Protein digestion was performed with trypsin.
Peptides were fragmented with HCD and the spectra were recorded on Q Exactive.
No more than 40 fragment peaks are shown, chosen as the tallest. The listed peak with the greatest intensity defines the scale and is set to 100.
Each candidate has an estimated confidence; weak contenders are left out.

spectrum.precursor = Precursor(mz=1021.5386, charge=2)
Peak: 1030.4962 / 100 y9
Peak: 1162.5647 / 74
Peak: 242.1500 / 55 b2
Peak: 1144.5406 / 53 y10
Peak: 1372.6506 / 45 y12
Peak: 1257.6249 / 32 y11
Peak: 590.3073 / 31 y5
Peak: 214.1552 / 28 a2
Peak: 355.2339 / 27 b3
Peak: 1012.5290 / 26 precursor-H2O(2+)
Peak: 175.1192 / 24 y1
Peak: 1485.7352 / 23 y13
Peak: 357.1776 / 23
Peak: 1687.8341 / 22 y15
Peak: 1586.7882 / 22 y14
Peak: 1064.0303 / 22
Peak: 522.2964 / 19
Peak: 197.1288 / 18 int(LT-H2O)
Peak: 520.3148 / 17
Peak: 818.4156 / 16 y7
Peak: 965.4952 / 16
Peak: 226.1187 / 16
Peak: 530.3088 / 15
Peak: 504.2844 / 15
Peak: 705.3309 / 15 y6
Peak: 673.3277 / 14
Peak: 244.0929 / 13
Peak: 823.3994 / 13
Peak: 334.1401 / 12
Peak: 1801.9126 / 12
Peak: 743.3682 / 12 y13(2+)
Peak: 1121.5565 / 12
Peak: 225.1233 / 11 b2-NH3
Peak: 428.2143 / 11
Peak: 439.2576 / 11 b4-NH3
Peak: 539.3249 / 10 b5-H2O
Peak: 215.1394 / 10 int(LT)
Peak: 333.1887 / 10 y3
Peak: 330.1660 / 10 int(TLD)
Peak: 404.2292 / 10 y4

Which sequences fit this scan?
QLLTTLDLNPDLDWAASR
Posterior probability: 90%
Alternative assignments: none

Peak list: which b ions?
b2 and b3.